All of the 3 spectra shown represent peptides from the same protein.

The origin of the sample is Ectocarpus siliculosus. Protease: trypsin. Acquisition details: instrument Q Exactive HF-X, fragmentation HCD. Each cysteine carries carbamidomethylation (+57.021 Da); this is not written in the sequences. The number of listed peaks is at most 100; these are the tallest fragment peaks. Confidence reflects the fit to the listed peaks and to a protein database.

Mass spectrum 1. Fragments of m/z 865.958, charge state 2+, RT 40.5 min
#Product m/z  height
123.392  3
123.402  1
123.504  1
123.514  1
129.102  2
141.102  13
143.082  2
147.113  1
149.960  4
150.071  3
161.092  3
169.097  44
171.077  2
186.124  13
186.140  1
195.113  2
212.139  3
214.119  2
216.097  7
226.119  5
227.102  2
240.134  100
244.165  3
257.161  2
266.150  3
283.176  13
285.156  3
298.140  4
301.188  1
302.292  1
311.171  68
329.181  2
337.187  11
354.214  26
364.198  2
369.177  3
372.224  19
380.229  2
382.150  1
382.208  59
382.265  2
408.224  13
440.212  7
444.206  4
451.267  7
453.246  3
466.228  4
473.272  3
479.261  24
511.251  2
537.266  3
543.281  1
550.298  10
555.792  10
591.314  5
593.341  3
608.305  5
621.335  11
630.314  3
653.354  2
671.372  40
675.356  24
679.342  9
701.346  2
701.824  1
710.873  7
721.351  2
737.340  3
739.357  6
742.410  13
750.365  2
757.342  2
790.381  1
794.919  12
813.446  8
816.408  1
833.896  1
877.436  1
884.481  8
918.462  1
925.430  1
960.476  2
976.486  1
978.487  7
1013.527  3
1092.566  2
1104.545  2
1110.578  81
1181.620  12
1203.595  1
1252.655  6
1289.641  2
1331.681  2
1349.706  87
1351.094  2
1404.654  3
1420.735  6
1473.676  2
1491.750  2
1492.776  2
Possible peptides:
  AAPAAPAAPEAAAPTTPQK	0.99
Ions assigned: 147.113 is y1, 372.224 is y3, 473.272 is y4, 671.372 is y6, 742.410 is y7, 813.446 is y8, 884.481 is y9, 1013.527 is y10, 1110.578 is y11, 555.792 is y11^2+, 1181.620 is y12, 591.314 is y12^2+, 1252.655 is y13, 1349.706 is y14, 675.356 is y14^2+, 1420.735 is y15, 710.873 is y15^2+, 794.919 is y17^2+, 143.082 is b2, 240.134 is b3, 311.171 is b4, 382.208 is b5, 479.261 is b6, 550.298 is b7, 621.335 is b8, 918.462 is b11, 129.102 is y1-H2O, 257.161 is y2-H2O, 354.214 is y3-H2O, 1092.566 is y11-H2O, 364.198 is b5-H2O, 212.139 is a3, 283.176 is a4, 451.267 is a6, 593.341 is a8, 141.102 is internal-AP-CO, 169.097 is internal-AP, 214.119 is internal-AAA, 226.119 is internal-PQ, 227.102 is internal-PE, 298.140 is internal-APE, 337.187 is internal-PAAP, 369.177 is internal-AAPE, 408.224 is internal-PAAPA, 440.212 is internal-PEAAA, 466.228 is internal-PAAPE, 537.266 is internal-PAAPEA

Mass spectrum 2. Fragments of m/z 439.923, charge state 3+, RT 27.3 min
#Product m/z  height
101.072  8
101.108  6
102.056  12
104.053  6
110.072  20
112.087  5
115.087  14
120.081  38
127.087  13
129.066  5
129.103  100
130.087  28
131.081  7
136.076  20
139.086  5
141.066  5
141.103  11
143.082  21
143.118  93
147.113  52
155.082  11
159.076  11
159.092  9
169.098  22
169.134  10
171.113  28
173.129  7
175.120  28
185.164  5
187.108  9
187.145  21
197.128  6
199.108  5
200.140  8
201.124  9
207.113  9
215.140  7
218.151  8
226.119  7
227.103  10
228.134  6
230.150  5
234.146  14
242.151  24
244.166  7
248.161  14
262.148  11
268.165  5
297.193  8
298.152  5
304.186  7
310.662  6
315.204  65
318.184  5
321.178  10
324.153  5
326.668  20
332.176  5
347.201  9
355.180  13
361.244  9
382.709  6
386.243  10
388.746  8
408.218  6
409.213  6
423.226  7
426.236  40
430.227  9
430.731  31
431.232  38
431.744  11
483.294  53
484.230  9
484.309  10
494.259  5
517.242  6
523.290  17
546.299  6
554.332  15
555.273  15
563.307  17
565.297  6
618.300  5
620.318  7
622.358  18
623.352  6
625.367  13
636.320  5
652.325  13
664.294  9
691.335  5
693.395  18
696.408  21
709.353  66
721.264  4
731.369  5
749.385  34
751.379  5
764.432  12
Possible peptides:
  KAPEPVAAAPAPAK	0.99
Ions assigned: 147.113 is y1, 218.151 is y2, 315.204 is y3, 386.243 is y4, 483.294 is y5, 242.151 is y5^2+, 554.332 is y6, 625.367 is y7, 696.408 is y8, 200.140 is b2, 297.193 is b3, 426.236 is b4, 523.290 is b5, 262.148 is b5^2+, 622.358 is b6, 693.395 is b7, 347.201 is b7^2+, 764.432 is b8, 129.103 is y1-H2O, 130.087 is y1-NH3, 201.124 is y2-NH3, 409.213 is b4-NH3, 101.108 is a1, 268.165 is internal-PVA, 423.226 is internal-PEPV, 494.259 is internal-PEPVA, 565.297 is internal-PEPVAA, 102.056 is Imm-E

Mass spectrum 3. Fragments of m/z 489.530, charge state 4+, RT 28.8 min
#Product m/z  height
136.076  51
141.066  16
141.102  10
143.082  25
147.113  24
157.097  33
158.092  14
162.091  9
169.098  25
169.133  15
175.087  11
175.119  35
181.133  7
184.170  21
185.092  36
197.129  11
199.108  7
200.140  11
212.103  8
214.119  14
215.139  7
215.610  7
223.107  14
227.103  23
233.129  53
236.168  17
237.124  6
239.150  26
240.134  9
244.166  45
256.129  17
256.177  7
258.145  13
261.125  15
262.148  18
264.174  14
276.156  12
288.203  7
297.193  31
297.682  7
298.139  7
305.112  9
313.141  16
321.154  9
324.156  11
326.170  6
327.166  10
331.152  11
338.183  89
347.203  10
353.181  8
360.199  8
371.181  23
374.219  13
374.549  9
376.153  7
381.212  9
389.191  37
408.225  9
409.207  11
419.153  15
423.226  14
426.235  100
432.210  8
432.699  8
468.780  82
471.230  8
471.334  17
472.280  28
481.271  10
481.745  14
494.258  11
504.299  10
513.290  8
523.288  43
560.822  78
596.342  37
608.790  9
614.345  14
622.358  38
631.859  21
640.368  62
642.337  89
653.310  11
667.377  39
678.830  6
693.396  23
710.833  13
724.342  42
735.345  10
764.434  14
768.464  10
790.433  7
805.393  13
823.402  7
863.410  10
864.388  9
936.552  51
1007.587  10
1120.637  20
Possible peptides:
  KAPEPVAAAP[+15.9949]APAKPAPVEK	0.90
Ions assigned: 147.113 is y1, 276.156 is y2, 472.280 is y4, 640.368 is y6, 768.464 is y7, 936.552 is y9, 468.780 is y9^2+, 1007.587 is y10, 504.299 is y10^2+, 1120.637 is y11, 560.822 is y11^2+, 374.219 is y11^3+, 596.342 is y12^2+, 631.859 is y13^2+, 667.377 is y14^2+, 200.140 is b2, 297.193 is b3, 426.235 is b4, 523.288 is b5, 262.148 is b5^2+, 622.358 is b6, 693.396 is b7, 347.203 is b7^2+, 764.434 is b8, 258.145 is y2-H2O, 408.225 is b4-H2O, 409.207 is b4-NH3, 214.119 is internal-AAA, 240.134 is internal-APA, 256.129 is internal-AAP[+15.9949], 298.139 is internal-APE, 324.156 is internal-PEP, 326.170 is internal-EPV, 327.166 is internal-AAAP[+15.9949], 353.181 is internal-AP[+15.9949]AP, 423.226 is internal-PEPV

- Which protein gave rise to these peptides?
  Uncharacterized protein (Esi_0311_0009, D7FWQ9).

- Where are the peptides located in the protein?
  KAPEPVAAAPAPAK (106-119), KAPEPVAAAPAPAKPAPVEK (106-125), AAPAAPAAPEAAAPTTPQK (216-234).

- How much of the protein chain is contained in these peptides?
  16%, that is 39 of 250 residues.